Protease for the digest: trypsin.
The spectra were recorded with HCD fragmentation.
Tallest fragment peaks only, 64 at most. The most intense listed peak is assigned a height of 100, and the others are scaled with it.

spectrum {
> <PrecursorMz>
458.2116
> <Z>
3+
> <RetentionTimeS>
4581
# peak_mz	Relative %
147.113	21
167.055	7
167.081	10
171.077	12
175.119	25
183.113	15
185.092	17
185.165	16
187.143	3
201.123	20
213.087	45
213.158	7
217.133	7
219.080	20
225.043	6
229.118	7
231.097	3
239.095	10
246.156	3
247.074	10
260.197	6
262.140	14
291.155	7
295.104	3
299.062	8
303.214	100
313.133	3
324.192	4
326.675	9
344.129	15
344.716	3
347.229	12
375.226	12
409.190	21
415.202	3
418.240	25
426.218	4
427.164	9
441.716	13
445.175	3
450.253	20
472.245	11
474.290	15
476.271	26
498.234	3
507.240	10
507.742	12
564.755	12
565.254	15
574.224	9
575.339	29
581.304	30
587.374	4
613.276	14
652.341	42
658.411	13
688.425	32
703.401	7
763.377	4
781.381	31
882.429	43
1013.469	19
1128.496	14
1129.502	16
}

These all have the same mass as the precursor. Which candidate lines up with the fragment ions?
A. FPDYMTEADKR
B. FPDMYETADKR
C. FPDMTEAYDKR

Result: C, FPDMTEAYDKR. How many b and y ions match? 8 for A, 10 for B and 15 for C.

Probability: 0.99
Peak labels: y1 = 175.119, int. PD-CO = 185.092, int. PD = 213.087, a2 = 217.133, int. DM-CO = 219.080, int. TE = 231.097, int. DM = 247.074, y4++ = 291.155, y2 = 303.214, y5++ = 326.675, int. PDM = 344.129, y10+++ = 409.190, y3 = 418.240, y7++ = 441.716, int. PDMT = 445.175, y8-H2O++ = 498.234, y8++ = 507.240, y8++ isotope = 507.742, y9++ = 564.755, y9++ isotope = 565.254, y4 = 581.304, y10++ = 613.276, y5 = 652.341, y6-H2O = 763.377, y6 = 781.381, y7 = 882.429, y8 = 1013.469, y9 = 1128.496, y9 isotope = 1129.502